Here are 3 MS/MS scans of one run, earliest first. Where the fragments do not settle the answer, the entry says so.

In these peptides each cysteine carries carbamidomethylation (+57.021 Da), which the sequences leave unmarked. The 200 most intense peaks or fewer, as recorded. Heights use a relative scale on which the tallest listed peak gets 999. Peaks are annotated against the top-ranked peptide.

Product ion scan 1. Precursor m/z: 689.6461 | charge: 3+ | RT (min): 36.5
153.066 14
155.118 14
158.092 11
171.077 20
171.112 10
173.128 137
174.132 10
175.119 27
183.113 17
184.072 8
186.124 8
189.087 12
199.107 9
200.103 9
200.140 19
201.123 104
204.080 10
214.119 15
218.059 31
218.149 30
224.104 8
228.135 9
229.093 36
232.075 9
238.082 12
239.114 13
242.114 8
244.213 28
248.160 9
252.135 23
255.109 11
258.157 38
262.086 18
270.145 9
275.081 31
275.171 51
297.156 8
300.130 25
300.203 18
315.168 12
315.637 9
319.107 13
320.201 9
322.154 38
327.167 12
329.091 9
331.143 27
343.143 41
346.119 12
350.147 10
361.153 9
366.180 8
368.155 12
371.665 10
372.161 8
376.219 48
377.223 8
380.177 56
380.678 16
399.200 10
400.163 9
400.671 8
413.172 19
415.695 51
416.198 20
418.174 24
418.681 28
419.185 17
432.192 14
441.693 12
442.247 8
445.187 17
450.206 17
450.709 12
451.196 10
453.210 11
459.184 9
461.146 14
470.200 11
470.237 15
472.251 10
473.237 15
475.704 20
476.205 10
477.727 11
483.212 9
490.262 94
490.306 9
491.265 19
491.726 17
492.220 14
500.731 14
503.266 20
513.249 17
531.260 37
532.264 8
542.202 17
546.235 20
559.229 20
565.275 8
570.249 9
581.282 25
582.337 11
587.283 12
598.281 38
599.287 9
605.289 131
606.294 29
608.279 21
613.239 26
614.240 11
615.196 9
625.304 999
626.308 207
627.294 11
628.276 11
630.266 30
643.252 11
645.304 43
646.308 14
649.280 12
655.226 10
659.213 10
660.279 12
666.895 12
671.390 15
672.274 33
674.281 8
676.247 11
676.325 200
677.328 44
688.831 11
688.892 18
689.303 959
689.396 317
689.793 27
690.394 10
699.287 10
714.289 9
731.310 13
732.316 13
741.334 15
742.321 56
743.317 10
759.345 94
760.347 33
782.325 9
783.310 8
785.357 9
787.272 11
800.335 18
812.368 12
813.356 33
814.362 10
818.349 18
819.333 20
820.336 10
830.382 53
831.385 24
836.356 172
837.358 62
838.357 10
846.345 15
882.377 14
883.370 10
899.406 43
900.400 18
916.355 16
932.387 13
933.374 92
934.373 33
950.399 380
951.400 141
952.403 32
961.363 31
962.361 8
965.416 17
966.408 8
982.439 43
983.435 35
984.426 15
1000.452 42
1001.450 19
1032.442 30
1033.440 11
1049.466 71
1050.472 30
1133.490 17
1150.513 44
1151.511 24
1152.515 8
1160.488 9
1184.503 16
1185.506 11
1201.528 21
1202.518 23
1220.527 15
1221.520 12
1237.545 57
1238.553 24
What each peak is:
y2 218.149
y3 275.171
y4 376.219
y5 490.262
y6 605.289
y7 676.325
y8 836.356
y8^2 418.681
y9 950.399
y9^2 475.704
y10 1049.466
y11 1150.513
y12 1237.545
y19^2 984.426
b2 201.123
b3 361.153
b4 418.174
b5 531.260
b6 645.304
b7 759.345
b8 830.382
y2-18 200.140
y5-18 472.251
y5-17 473.237
y6-18 587.283
y8-18 818.349
y8-17 819.333
y9-18 932.387
y9-17 933.374
y10-17 1032.442
y11-17 1133.490
y12-17 1220.527
b2-18 183.113
b3-18 343.143
b4-18 400.163
b5-18 513.249
b6-18 627.294
b6-17 628.276
b7-18 741.334
b7-17 742.321
b8-18 812.368
b8-17 813.356
b9-18 899.406
b10-18 1000.452
a2 173.128
a5 503.266
internal ST-18 171.077
internal GL 171.112
internal VN-28 186.124
internal ST 189.087
internal CA-28 204.080
internal VN 214.119
internal CG 218.059
internal LN 228.135
internal NN 229.093
internal CA 232.075
internal TC 262.086
internal NC 275.081
internal TVN-18 297.156
internal NNA 300.130
internal TVN 315.168
internal TCG 319.107
internal CGL 331.143
internal NCA 346.119
internal GLNN 399.200
internal TCGL 432.192
internal CGLN 445.187
internal NCAD 461.146
a2 M+1 174.132
y4 M+1 377.223
y8^2 M+1 419.185
y9^2 M+1 476.205
y5 M+1 491.265
b5 M+1 532.264
y6 M+1 606.294
b6 M+1 646.308
y7 M+1 677.328
b7-17 M+1 743.317
b7 M+1 760.347
b8-17 M+1 814.362
y8-17 M+1 820.336
b8 M+1 831.385
y8 M+1 837.358
y8 M+2 838.357
y9-17 M+1 934.373
y9 M+1 951.400
y9 M+2 952.403
b10-18 M+1 1001.450
y10-17 M+1 1033.440
y10 M+1 1050.472
y11 M+1 1151.511
y11 M+2 1152.515
y12 M+1 1238.553
Assignment: VTCGLNNASTVNCADNTGAK
Confidence in the match: 0.99
Error: +0.4 ppm
Bond coverage: 18 of 19
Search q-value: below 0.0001

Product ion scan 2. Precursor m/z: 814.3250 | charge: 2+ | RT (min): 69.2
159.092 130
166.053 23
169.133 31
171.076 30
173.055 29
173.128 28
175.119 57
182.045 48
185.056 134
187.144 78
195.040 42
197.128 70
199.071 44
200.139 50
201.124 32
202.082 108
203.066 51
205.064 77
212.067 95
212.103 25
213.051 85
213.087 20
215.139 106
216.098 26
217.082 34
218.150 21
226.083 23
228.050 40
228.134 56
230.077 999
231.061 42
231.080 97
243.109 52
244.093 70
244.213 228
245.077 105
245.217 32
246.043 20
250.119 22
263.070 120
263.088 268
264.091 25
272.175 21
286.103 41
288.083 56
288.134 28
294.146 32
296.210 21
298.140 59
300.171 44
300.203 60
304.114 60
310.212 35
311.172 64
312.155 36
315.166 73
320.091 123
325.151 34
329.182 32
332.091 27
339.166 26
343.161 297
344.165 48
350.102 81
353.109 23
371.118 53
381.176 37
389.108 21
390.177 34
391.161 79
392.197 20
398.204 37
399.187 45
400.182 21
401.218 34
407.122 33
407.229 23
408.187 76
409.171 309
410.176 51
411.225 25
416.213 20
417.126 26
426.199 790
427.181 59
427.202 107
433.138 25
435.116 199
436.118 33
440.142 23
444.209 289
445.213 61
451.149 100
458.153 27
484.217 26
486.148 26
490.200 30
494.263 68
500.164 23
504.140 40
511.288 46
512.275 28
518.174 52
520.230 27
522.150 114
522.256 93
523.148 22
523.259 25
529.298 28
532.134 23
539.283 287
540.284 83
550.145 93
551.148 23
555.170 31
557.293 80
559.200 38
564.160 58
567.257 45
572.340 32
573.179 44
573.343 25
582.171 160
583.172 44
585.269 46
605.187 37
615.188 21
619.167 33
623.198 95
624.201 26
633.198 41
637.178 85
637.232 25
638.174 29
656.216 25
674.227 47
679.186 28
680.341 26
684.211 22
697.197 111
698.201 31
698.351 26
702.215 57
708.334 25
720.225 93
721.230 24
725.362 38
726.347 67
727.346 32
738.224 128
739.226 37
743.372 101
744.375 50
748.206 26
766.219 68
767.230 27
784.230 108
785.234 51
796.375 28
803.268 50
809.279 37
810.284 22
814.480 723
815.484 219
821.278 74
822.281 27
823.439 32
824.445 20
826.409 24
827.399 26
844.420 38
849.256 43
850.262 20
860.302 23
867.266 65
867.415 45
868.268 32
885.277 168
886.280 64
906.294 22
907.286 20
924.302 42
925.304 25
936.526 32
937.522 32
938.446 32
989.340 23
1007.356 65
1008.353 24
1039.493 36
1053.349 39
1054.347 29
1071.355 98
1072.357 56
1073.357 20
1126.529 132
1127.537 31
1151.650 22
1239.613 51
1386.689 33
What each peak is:
y2 263.088
y5 582.171
y6 697.197
y7 784.230
y8 885.277
y9 1071.355
b2 230.077
b3 343.161
b4 444.209
b5 557.293
b6 743.372
b7 844.420
y2-18 245.077
y4-18 417.126
y5-64 518.174
y5-18 564.160
y6-64 633.198
y6-18 679.186
y7-18 766.219
y8-64 821.278
y8-18 867.266
y9-64 1007.356
y9-18 1053.349
b2-18 212.067
b2-17 213.051
b3-18 325.151
b4-18 426.199
b4-17 427.181
b5-18 539.283
b6-18 725.362
b6-17 726.347
b7-18 826.409
b7-17 827.399
a2 202.082
a3 315.166
a4 416.213
a5 529.298
internal GD 173.055
internal SD-18 185.056
internal LT-28 187.144
internal LT-18 197.128
internal NL-28 200.139
internal SD 203.066
internal M[Oxidation]G 205.064
internal LT 215.139
internal NL 228.134
internal DD 231.061
internal DM[Oxidation] 263.070
internal LW-28 272.175
internal TSD-18 286.103
internal GDD 288.083
internal WT 288.134
internal LW 300.171
internal TSD 304.114
internal NLT-18 311.172
internal DM[Oxidation]G 320.091
internal NLT 329.182
internal SDM[Oxidation]-18 332.091
internal SDM[Oxidation] 350.102
internal TLW 401.218
internal SDM[Oxidation]G 407.122
internal DM[Oxidation]GD 435.116
internal TSDM[Oxidation] 451.149
immonium W 159.092
b2 M+1 231.080
y2 M+1 264.091
b3 M+1 344.165
b4-18 M+1 427.202
internal DM[Oxidation]GD M+1 436.118
b4 M+1 445.213
b5-18 M+1 540.284
y5 M+1 583.172
y6 M+1 698.201
b6-17 M+1 727.346
b6 M+1 744.375
y7 M+1 785.234
y8-64 M+1 822.281
y8-18 M+1 868.268
y8 M+1 886.280
y9-64 M+1 1008.353
y9-18 M+1 1054.347
y9 M+1 1072.357
y9 M+2 1073.357
Assignment: DNLTLWTSDM[Oxidation]GDDE
Confidence in the match: 0.99
Error: -0.1 ppm
Bond coverage: 9 of 13
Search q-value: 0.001

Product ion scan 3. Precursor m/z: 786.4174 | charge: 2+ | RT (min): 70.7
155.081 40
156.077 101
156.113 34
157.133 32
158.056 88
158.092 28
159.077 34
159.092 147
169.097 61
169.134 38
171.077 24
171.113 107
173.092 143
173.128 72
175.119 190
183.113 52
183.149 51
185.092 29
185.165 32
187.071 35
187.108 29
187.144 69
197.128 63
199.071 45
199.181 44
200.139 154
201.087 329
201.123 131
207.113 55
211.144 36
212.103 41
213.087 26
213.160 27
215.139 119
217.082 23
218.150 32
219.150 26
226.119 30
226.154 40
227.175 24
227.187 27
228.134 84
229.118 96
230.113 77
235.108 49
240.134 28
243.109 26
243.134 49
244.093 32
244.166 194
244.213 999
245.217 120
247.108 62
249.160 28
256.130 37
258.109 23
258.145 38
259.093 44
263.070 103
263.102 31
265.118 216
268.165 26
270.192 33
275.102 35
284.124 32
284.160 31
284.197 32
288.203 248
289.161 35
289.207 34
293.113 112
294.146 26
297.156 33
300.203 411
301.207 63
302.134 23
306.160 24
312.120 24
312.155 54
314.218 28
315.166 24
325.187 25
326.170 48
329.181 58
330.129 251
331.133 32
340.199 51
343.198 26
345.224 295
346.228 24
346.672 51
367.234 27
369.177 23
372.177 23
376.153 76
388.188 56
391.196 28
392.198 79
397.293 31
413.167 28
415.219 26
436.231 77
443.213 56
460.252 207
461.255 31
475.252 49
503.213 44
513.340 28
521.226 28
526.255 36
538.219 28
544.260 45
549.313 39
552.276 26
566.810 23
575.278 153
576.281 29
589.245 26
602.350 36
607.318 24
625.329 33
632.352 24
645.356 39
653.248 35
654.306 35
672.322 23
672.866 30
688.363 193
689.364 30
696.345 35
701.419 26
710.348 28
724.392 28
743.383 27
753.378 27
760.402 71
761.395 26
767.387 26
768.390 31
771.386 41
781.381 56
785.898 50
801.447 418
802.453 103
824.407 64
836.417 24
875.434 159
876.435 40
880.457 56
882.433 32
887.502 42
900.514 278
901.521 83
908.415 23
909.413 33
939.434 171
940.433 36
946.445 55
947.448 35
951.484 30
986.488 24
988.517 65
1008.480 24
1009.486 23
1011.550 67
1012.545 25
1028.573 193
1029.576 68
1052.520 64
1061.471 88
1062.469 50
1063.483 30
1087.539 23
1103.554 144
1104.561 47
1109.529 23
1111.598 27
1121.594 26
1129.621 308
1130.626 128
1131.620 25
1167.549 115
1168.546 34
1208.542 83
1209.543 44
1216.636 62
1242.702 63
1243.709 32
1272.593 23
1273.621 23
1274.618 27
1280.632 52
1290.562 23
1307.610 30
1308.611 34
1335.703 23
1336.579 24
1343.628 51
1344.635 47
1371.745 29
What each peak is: nothing assigned
Assignment: unidentified
A peptide near this m/z would explain some peaks: GLPASPGAATGAVVFDADDAVEQAK (3+), giving b2 171.113, y2 218.150, b3 268.165, y4 475.252, y6 645.356, b11 880.457, y9 946.445, b12 951.484, y10 1061.471, y11 1208.542, y12 1307.610

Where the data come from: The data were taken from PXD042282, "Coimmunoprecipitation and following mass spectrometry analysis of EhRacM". This one is from Entamoeba histolytica HM-1:IMSS. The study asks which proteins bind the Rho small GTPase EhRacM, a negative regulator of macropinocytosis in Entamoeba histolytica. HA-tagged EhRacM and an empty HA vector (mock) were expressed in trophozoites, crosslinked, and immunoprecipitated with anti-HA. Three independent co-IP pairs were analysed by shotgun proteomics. Recorded for this sample: strain: HM-1:IMSS; material: trophozoites; genotype: empty vector (pEhEx-HA mock); treatment: DSP crosslinking; medium: BIS medium; extract: anti-HA co-immunoprecipitation eluate. The digesting enzyme was trypsin. The peptides were measured on Orbitrap Fusion Lumos.